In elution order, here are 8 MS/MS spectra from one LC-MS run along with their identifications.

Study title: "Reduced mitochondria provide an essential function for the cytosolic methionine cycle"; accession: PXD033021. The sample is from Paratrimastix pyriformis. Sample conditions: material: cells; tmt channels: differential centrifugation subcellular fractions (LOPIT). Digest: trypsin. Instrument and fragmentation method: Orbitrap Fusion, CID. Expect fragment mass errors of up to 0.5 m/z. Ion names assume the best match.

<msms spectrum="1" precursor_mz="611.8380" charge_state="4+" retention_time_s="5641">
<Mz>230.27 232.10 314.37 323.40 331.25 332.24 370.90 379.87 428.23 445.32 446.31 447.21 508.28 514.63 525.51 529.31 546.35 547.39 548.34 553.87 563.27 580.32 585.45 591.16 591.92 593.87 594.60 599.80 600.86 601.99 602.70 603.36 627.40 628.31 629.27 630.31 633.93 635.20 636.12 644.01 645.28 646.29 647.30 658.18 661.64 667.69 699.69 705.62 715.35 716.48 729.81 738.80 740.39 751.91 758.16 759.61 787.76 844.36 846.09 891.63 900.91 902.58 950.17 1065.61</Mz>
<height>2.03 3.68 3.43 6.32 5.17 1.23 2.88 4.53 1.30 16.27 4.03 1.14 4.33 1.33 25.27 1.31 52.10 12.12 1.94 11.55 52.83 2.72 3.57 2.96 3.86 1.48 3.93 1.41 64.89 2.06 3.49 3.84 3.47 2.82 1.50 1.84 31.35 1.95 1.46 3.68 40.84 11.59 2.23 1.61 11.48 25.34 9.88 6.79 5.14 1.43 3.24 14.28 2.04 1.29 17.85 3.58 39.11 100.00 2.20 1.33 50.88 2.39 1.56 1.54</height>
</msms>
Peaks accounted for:
y(2) 232.10
y(3) 331.25
y(4) 445.32
y(5) 546.35
y(6) 645.28
y(6)^2 323.40
y(7)^2 379.87
b(9)^2 644.01
b(12)^2 787.76
b(12)^3 525.51
b(13)^2 844.36
b(13)^3 563.27
b(14)^2 900.91
b(14)^3 600.86
b(15)^3 633.93
b(16)^3 667.69
b(18)^3 738.80
y(6)-18 627.40
y(7)-18 740.39
y(4)+i 446.31
y(5)+i 547.39
y(6)+i 646.29
Putative peptide: [TMT6plex]-M[Oxidation]IPHHVQVVGDDLLVTNVGR
Conf.: 98%
Close rivals: none close
Precursor error: +0.8 ppm; Bond coverage: 8 of 19; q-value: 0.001; Source protein: phosphopyruvate hydratase (PAPYR_1396, A0SNX4); Order taken from the database: M1-V9, G10-D12, G19-R20

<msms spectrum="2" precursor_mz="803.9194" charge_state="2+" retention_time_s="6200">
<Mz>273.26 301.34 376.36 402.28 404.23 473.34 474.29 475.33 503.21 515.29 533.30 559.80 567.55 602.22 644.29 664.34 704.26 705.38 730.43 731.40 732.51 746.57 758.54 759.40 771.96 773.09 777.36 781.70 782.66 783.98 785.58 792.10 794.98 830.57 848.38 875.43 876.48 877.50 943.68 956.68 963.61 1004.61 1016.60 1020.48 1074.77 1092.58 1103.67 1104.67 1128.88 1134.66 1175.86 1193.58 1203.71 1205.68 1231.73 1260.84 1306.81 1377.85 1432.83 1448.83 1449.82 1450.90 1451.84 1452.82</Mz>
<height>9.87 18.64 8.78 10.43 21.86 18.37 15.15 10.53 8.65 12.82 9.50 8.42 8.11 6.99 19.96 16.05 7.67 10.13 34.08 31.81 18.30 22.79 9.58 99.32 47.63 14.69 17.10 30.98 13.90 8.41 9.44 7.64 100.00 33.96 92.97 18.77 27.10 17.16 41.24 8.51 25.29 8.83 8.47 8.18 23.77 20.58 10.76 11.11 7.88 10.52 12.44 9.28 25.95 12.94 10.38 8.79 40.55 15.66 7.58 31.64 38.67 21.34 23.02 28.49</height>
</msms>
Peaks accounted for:
y(3) 404.23
y(4) 533.30
y(5) 664.34
y(6) 777.36
y(7) 848.38
y(8) 963.61
y(9) 1092.58
y(10) 1205.68
y(11) 1306.81
b(1) 301.34
b(2) 402.28
b(4) 644.29
b(5) 759.40
b(6) 830.57
b(7) 943.68
b(8) 1074.77
b(9) 1203.71
b(11) 1432.83
a(1) 273.26
b(3) or y(4)-18 515.29
p-18^2 794.98
Putative peptide: [TMT6plex]-ATLEDAIMETQR
Conf.: 99%
Close rivals: none close
Precursor error: +0.5 ppm; Bond coverage: 10 of 11; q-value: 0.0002; Source protein: Uncharacterized protein (PAPYR_7266, A0ABQ8UIT2); Order taken from the database: T10-Q11

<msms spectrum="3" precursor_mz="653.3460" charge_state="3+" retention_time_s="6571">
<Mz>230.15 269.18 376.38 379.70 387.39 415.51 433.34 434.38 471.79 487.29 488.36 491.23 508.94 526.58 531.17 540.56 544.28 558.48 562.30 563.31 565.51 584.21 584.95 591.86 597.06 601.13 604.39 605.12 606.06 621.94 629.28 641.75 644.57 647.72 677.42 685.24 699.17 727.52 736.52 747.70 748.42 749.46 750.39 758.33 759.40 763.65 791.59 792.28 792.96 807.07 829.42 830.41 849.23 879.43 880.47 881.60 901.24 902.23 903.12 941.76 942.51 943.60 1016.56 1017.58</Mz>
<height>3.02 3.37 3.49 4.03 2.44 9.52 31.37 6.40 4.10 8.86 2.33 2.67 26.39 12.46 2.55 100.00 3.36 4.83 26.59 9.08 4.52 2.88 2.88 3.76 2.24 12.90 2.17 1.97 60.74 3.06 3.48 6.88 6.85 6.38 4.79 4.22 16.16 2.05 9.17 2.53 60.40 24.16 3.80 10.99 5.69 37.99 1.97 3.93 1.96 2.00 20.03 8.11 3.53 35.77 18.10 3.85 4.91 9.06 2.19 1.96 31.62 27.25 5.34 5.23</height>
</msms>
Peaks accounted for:
y(1) 376.38
y(2) 433.34
y(3) 562.30
y(4) 748.42
y(5) 879.43
y(6) 1016.56
y(6)^2 508.94
y(7)^2 565.51
y(8)^2 601.13
y(11)^2 736.52
b(3) 487.29
b(5) 629.28
b(6) 758.33
b(7)^2 415.51
b(8) 942.51
b(8)^2 471.79
b(9)^2 540.56
b(10)^2 606.06
b(11)^2 699.17
b(12)^2 763.65
b(7) or y(13)^2 829.42
y(2)+i 434.38
b(3)+i 488.36
y(3)+i 563.31
y(4)+i 749.46
b(6)+i 759.40
y(5)+i 880.47
Putative peptide: [TMT6plex]-AADAAEALHMWEGK[TMT6plex]
Conf.: 99%
Close rivals: none close
Precursor error: +1.5 ppm; Bond coverage: 10 of 13; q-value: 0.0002; Source protein: Ecotropic viral integration site 5 protein (PAPYR_11138, A0ABQ8U7C1); Order taken from the database: A1-D3

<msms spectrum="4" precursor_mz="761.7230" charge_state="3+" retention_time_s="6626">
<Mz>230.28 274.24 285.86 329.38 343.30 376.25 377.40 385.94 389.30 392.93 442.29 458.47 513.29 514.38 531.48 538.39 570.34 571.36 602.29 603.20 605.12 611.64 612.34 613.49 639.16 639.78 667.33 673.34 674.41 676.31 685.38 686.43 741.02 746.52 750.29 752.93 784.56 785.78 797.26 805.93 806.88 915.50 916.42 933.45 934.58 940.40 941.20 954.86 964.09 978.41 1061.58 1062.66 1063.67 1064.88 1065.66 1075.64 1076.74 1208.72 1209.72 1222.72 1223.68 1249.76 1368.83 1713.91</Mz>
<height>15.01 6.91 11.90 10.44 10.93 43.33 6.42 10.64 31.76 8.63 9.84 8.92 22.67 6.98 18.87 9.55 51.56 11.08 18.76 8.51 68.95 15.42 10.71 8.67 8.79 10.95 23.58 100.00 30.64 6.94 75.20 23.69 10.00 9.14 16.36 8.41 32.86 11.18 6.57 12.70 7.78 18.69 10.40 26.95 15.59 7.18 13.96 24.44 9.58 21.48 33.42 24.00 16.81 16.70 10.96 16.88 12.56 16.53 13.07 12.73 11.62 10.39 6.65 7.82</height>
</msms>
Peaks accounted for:
y(1) 376.25
y(2) 513.29
y(3) 570.34
y(3)^2 285.86
y(4) 685.38
y(4)^2 343.30
y(5) 784.56
y(5)^2 392.93
y(6) 915.50
y(6)^2 458.47
y(7) 1075.64
y(7)^2 538.39
y(8) 1222.72
y(8)^2 611.64
y(11)^2 805.93
y(14)^2 978.41
b(1) 329.38
b(2) 442.29
b(3) 602.29
b(4) 673.34
b(5)^2 385.94
b(6) 933.45
b(7) 1061.58
b(7)^2 531.48
b(8) 1208.72
b(8)^2 605.12
b(9) 1368.83
b(10)^2 750.29
b(12) 1713.91
b(14)^2 954.86
y(1)+i 377.40
y(2)+i 514.38
y(3)+i 571.36
b(3)+i 603.20
b(4)+i 674.41
y(4)+i 686.43
y(6)+i 916.42
b(6)+i 934.58
b(7)+i 1062.66
y(7)+i 1076.74
b(8)+i 1209.72
y(8)+i 1223.68
Putative peptide: [TMT6plex]-VLC[Carbamidomethyl]APYQFC[Carbamidomethyl]MVDGHK[TMT6plex]
Conf.: 99%
Close rivals: none close
Precursor error: +2.4 ppm; Bond coverage: 14 of 14; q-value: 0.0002; Source protein: DNA topoisomerase 1 (PAPYR_13459, A0ABQ8U2E5); Order taken from the database: none

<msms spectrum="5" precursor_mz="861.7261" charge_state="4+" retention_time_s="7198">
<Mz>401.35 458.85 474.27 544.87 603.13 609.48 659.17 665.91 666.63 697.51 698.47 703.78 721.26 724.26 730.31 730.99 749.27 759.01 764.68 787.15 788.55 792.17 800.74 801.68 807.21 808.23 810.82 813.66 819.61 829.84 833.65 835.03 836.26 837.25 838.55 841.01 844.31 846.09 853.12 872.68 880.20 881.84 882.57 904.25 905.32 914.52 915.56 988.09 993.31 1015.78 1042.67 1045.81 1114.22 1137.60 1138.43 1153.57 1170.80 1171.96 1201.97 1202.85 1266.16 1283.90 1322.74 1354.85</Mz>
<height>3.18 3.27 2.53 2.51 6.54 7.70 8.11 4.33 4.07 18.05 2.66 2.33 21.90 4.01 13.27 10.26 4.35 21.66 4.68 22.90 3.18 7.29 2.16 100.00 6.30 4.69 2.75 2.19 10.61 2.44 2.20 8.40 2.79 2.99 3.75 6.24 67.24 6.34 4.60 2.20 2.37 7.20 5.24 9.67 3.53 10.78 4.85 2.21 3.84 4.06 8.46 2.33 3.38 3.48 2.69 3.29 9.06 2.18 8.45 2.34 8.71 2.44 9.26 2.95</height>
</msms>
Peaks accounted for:
y(4) 474.27
y(8) 914.52
y(9) 1042.67
y(10) 1170.80
y(11) 1283.90
y(12) 1354.85
y(15)^2 819.61
y(18)^2 993.31
y(20)^2 1114.22
b(9)^2 730.31
b(10)^2 787.15
b(12)^2 904.25
b(14)^2 988.09
b(14)^3 659.17
b(15)^2 1045.81
b(15)^3 697.51
b(16)^3 721.26
b(17)^3 759.01
b(18)^2 1201.97
b(19)^2 1266.16
b(19)^3 844.31
b(20)^2 1322.74
y(7) or b(18)^3 801.68
y(8)+i 915.56
y(10)+i 1171.96
Putative peptide: [TMT6plex]-SK[TMT6plex]LEATELELPHPADALQQIPTEAEVR
Conf.: 99%
Close rivals: none close
Precursor error: +1.1 ppm; Bond coverage: 12 of 26; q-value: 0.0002; Source protein: Dynein heavy chain 1 (PAPYR_1981, A0ABQ8UXC6); Order taken from the database: S1-E7, L8-E9, P11-H12, P13-A14, P21-E23, A24-R27

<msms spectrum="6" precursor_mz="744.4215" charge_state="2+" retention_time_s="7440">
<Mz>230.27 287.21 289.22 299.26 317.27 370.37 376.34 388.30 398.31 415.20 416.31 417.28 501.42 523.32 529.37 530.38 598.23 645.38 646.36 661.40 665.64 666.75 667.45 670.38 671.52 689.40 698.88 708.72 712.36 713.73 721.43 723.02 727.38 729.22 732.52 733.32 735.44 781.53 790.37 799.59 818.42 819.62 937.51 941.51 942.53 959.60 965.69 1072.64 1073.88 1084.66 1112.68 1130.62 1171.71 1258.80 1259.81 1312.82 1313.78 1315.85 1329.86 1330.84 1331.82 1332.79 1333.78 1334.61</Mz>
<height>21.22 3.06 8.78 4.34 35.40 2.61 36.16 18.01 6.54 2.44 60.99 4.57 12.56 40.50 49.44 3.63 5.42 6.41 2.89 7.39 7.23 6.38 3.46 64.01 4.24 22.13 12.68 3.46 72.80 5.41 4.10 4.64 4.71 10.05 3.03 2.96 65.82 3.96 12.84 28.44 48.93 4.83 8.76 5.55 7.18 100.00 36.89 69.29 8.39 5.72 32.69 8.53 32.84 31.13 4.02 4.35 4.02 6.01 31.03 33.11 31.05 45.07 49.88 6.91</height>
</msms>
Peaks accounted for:
y(1) 376.34
y(2) 523.32
y(3) 670.38
y(4) 799.59
y(5) 959.60
y(6) 1072.64
y(7) 1171.71
b(1) 317.27
b(2) 416.31
b(3) 529.37
b(4) 689.40
b(5) 818.42
b(6) 965.69
b(7) 1112.68
y(4)-18 781.53
y(5)-18 941.51
y(5)-17 942.53
b(2)-18 398.31
a(1) 289.22
a(2) 388.30
a(3) 501.42
a(4) 661.40
a(5) 790.37
a(6) 937.51
a(7) 1084.66
p-18^2 735.44
b(2)+i 417.28
b(3)+i 530.38
Putative peptide: [TMT6plex]-SVIC[Carbamidomethyl]EFFK[TMT6plex]
Conf.: 99%
Close rivals: none close
Precursor error: +1.7 ppm; Bond coverage: 7 of 7; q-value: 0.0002; Source protein: Translation machinery-associated protein 46 (PAPYR_2783, A0ABQ8UT89); Order taken from the database: none

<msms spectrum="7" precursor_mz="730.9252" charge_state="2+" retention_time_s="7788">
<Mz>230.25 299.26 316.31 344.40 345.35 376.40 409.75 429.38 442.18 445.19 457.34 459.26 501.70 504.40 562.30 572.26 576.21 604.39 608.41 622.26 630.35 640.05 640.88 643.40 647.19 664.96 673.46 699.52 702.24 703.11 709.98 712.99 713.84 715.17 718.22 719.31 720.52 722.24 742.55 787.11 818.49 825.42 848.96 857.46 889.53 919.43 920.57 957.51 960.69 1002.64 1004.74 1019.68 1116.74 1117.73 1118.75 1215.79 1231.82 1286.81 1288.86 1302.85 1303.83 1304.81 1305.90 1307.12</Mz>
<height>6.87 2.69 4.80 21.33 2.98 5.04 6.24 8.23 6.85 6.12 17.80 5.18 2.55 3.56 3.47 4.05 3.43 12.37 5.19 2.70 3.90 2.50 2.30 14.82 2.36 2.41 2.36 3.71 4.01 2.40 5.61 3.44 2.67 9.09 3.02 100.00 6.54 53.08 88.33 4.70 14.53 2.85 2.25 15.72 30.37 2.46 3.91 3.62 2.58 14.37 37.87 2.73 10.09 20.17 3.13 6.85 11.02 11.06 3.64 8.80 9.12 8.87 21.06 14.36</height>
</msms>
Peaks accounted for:
y(4) 459.26
y(6) 643.40
y(7) 742.55
y(8) 857.46
y(9) 1004.74
y(10) 1117.73
b(1) 344.40
b(2) 457.34
b(3) 604.39
b(4) 719.31
b(5) 818.49
b(6) 889.53
b(7) 1002.64
b(8) 1116.74
b(9) 1215.79
b(10) 1286.81
a(1) 316.31
a(2) 429.38
p-18^2 722.24
y(10)+i 1118.75
Putative peptide: [TMT6plex]-NLFDVAINVAR
Conf.: 99%
Close rivals: none close
Precursor error: +0.6 ppm; Bond coverage: 10 of 10; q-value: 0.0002; Source protein: Vacuolar protein sorting-associated protein 11 homolog (PAPYR_4711, A0ABQ8UJK0); Order taken from the database: none

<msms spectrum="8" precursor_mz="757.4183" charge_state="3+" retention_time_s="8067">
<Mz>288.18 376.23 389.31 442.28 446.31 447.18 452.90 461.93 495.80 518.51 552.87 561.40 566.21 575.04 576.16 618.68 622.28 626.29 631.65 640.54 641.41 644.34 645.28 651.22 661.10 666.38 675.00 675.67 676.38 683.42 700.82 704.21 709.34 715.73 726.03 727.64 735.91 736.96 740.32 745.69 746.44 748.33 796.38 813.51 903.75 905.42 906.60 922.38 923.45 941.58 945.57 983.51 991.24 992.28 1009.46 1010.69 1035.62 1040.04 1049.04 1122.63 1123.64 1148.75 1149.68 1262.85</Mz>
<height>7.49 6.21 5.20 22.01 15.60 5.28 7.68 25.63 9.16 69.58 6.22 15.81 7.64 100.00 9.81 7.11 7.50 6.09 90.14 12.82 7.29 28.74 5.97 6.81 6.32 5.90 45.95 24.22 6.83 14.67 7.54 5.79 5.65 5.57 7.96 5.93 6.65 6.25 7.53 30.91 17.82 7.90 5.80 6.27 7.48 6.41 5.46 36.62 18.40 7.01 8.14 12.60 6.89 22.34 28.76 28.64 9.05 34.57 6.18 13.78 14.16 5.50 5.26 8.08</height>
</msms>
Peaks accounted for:
y(2) 288.18
y(3) 389.31
y(4) 446.31
y(5) 561.40
y(8) 922.38
y(9) 1009.46
y(10) 1122.63
b(2) 442.28
b(4) 640.54
b(8) 1035.62
b(8)^2 518.51
b(9) 1148.75
b(9)^2 575.04
b(10)^2 631.65
b(16)^2 941.58
b(17)^2 992.28
y(8)^2 or b(7)^2 461.93
y(12)^2 or b(11)^2 675.00
b(17)-18^2 or b(17)-17^2 983.51
y(4)+i 447.18
y(8)+i 923.45
Putative peptide: [TMT6plex]-VIPTPQGLLLSC[Carbamidomethyl]SNDGTIR
Conf.: 99%
Close rivals: none close
Precursor error: +1.2 ppm; Bond coverage: 10 of 18; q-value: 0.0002; Source protein: Phospholipase A-2-activating protein (PAPYR_5636, A0ABQ8UKC3); Order taken from the database: V1-I2, P3-T4, P5-L8, C12-N14, I18-R19